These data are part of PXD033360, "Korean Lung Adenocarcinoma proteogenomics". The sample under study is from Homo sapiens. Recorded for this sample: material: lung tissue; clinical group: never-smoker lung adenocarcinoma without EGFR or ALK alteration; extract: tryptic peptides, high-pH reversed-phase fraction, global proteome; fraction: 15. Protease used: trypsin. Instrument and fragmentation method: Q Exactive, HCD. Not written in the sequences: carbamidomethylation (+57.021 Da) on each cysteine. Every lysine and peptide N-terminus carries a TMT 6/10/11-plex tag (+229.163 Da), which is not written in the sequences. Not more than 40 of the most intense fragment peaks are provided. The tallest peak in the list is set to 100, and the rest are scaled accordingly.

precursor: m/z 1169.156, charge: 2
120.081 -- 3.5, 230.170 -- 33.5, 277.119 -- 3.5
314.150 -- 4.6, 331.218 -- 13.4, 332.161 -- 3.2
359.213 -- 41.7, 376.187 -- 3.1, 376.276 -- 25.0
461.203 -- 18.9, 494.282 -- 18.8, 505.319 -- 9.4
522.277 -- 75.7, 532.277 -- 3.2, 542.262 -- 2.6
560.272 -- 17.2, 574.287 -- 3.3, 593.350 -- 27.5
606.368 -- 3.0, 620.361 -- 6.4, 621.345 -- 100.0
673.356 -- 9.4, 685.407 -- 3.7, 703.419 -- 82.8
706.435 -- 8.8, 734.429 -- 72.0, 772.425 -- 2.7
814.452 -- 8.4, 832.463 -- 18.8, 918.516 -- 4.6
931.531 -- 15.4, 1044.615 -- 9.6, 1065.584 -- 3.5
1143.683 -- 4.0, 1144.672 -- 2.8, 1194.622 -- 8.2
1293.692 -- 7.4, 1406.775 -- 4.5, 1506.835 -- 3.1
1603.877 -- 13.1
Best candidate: EYVLPSFEVIVEPTEK - 0.99
Intensity explained: 97%; Bond coverage: 15 of 15; Source protein: Complement C3 (C3, P01024); Protein positions: 226-241; Protein's organism: Homo sapiens; Observed mass: 2336.297 Da
Peak identities: 621.345 b3, 703.419 y4, 522.277 b2, 734.429 b4, 359.213 b1, 230.170 intact tag, 593.350 a3, 376.276 y1, 461.203 int(PSFE), 832.463 y5, 494.282 a2, 560.272 int(PSFEV), 931.531 y6, 331.218 a1, 1603.877 y12, 1044.615 y7, 673.356 int(PSFEVI), 505.319 y2, 706.435 a4, 814.452 y5-H2O, 1194.622 b8, 1293.692 b9, 314.150 int(PSF-H2O), 918.516 b6, 1406.775 b10, 1143.683 y8, 685.407 y4-H2O, 1065.584 b7, 120.081 imm F, 277.119 int(FE), 332.161 int(PSF), 1506.835 y11, 376.187 int(FEV), 606.368 y3